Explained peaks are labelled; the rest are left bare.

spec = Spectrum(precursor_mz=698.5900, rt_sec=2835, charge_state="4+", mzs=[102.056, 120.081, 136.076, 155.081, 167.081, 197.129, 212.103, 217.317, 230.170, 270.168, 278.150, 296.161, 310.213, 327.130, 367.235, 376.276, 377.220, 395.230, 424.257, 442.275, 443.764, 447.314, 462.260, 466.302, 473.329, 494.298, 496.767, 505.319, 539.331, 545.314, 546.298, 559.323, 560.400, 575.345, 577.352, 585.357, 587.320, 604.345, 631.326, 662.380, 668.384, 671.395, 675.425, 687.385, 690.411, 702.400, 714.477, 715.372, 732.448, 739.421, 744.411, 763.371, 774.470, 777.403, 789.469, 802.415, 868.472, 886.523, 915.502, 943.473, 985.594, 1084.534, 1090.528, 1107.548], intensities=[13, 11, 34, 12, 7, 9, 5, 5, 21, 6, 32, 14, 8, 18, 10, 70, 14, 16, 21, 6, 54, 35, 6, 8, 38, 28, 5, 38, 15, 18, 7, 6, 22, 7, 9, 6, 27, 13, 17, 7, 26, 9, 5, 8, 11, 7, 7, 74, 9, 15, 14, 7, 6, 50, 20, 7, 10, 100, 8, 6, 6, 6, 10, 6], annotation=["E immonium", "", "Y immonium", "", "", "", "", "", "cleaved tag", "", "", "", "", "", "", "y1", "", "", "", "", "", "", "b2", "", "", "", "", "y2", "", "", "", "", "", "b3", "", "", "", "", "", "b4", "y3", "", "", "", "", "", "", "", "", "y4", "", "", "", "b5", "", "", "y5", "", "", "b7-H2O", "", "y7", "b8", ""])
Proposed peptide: (+229.16)-MTLSDPSELDELM(+15.99)SEEAYEK(+229.16)
Est. probability: 0.99
Modifications: a TMT 6/10/11-plex tag on the N-terminus, oxidation on M13 and a TMT 6/10/11-plex tag on K20
Chemical formula: C113[13C]8H193N23[15N]2O45S2
Explained intensity: 28%
Cleavages seen: 11 of 19
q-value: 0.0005
Precursor neutral mass: 2790.331 Da

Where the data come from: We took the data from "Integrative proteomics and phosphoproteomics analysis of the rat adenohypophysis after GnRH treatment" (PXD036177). Organism of origin: Rattus norvegicus. Experimental condition: material: adenohypophysis; multiplexed conditions: negative control and GnRH (gonadorelin) treated. The digestion used trypsin. Measured on Q Exactive HF (HCD).